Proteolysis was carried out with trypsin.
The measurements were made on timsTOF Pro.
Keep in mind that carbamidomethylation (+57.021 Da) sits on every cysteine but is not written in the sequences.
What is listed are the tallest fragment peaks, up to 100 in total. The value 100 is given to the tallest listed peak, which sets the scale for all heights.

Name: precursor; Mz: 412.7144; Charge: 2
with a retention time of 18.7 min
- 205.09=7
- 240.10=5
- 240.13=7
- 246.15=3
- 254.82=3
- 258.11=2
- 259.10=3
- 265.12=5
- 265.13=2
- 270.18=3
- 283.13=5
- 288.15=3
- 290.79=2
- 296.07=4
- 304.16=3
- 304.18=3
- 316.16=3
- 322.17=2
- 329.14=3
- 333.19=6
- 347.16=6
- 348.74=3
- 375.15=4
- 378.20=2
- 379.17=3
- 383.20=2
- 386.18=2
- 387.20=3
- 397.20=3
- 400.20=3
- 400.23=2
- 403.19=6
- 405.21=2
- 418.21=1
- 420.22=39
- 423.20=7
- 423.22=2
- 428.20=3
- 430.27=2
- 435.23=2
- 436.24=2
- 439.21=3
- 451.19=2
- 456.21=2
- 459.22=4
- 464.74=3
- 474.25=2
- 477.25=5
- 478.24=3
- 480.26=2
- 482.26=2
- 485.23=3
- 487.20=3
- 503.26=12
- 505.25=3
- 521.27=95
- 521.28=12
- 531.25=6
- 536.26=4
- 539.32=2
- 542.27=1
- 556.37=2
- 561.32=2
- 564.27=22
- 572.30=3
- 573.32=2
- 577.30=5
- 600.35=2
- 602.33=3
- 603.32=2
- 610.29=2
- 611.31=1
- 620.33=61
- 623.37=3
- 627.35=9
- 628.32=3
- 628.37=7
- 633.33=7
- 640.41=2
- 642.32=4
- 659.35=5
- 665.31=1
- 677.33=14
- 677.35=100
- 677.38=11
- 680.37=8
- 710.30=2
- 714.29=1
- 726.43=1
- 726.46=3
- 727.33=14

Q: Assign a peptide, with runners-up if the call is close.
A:
1. FGVTSSAR, 99%

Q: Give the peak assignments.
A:
y(2)	246.15
y(3)	333.19
y(4)	420.22
y(5)	521.27
y(6)	620.33
y(7)	677.35
b(2)	205.09
b(4)	405.21
y(3)-NH3	316.16
y(4)-NH3	403.19
y(5)-H2O	503.26
y(6)-H2O	602.33
y(7)-H2O	659.35
b(4)-H2O	387.20
int. TSSA	347.16

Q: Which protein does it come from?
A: Cysteine desulfurase (CCNA_01936, A0A0H3CAQ0), residues 374 to 381.

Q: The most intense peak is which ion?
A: Assignment for m/z 677.35: y(7), i.e. the last 7 residues (GVTSSAR), charge 1+.